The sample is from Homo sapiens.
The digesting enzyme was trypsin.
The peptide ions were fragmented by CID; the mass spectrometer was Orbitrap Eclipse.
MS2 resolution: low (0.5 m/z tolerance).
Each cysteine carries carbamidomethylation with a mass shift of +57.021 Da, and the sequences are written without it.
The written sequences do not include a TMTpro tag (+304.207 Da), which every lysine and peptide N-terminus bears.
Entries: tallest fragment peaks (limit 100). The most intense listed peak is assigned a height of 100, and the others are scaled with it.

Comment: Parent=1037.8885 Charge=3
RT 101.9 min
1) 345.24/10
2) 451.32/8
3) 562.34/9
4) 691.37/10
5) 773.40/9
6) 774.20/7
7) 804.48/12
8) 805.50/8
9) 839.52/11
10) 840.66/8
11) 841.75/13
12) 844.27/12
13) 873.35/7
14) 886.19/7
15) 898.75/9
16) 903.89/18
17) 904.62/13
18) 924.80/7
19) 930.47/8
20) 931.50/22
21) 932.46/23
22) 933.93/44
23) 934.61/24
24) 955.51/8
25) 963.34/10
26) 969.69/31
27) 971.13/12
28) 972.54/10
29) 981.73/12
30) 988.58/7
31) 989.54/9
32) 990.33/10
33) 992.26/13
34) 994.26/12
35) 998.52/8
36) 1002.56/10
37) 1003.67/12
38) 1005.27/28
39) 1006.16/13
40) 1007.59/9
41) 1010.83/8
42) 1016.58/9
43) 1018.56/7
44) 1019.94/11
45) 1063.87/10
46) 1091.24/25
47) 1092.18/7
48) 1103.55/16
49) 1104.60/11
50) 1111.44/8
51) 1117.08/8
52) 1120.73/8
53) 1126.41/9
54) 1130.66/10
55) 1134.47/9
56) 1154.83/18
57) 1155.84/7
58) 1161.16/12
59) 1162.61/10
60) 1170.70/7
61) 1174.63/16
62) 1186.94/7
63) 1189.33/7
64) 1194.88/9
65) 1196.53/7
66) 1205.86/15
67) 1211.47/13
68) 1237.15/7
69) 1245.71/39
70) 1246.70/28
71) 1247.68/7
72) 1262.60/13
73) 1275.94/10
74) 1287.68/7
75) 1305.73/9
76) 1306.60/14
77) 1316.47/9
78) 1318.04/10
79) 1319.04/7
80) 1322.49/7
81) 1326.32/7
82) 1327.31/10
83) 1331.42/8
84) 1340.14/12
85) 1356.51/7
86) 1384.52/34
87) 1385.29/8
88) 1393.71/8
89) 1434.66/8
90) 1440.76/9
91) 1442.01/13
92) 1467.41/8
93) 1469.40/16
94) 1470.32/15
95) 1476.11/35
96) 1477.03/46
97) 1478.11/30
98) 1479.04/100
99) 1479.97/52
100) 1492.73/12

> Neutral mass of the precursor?
3110.644 Da, calculated as (m/z − 1.00728) × 3.

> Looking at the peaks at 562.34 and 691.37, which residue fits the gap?
Between the peaks lies a gap of 129.03, matching glutamate (E), for which the residue mass is 129.04.

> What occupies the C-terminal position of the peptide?
Arginine (R)

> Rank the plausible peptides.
{"QEELGAVVDKEMAATSAAIEDAVR": "99%"}

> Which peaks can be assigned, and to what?
- y3, 345.24
- b2, 562.34
- b3, 691.37
- y7, 773.40
- b4, 804.48
- b10^2+, 839.52
- y9, 931.50
- b6, 932.46
- y15^2+, 933.93
- b12^2+, 969.69
- b13^2+, 1005.27
- b15^2+, 1091.24
- y11, 1103.55
- y11 isotope, 1104.60
- y19^2+, 1126.41
- b8, 1130.66
- y20^2+, 1154.83
- b17-H2O^2+, 1161.16
- y12, 1174.63
- b18^2+, 1205.86
- y21^2+, 1211.47
- b9, 1245.71
- b9 isotope, 1246.70
- y22^2+, 1275.94
- y13-H2O, 1287.68
- y13, 1305.73
- y23^2+, 1340.14
- b21^2+, 1384.52
- y14, 1434.66
- b23^2+, 1469.40